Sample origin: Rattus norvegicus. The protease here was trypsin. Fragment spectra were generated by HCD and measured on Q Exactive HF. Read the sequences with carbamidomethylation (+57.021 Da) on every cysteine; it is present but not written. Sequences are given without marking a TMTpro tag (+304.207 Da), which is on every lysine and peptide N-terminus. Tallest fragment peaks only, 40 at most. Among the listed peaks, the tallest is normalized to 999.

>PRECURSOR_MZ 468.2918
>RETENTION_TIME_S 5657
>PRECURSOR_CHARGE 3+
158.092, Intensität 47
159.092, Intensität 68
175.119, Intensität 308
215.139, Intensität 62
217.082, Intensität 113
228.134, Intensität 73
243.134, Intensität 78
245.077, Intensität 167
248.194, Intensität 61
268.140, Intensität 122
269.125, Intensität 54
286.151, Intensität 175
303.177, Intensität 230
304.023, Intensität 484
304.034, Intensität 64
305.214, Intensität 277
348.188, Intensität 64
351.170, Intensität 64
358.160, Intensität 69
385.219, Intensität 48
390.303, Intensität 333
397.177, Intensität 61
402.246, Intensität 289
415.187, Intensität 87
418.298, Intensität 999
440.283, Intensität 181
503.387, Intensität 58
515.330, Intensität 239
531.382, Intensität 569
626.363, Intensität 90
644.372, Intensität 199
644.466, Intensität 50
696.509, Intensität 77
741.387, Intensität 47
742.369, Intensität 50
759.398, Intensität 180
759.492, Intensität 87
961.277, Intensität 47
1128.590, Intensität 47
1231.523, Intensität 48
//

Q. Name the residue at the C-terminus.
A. Arginine [R].

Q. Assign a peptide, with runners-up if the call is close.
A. IILDELVQR
Confidence: 99%

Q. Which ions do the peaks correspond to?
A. 158.092 -> y(1)-NH3, 175.119 -> y(1), 215.139 -> internal-EL-CO, 217.082 -> internal-DE-CO, 228.134 -> internal-VQ, 243.134 -> internal-EL, 245.077 -> internal-DE, 286.151 -> y(2)-NH3, 303.177 -> y(2), 305.214 -> tag ion, 358.160 -> internal-LDE, 385.219 -> y(3)-NH3, 390.303 -> a(1), 402.246 -> y(3), 418.298 -> b(1), 503.387 -> a(2), 515.330 -> y(4), 531.382 -> b(2), 626.363 -> y(5)-H2O, 644.372 -> y(5), 644.466 -> b(3), 741.387 -> y(6)-H2O, 742.369 -> y(6)-NH3, 759.398 -> y(6), 759.492 -> b(4)

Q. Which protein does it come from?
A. UDP-glucuronosyltransferase 2B7 (Ugt2b7, Q62789), residues 41 to 49; the same sequence is also encoded elsewhere (other genes: 5).

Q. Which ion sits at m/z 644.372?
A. The ion y(5) gives the peak at m/z 644.372; it corresponds to the last 5 residues (ELVQR), charge 1+.

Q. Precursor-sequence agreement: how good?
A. By calculation the m/z is 468.2911, which means an error of +1.4 ppm.

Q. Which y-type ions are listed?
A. y1, y2, y3, y4, y5 and y6.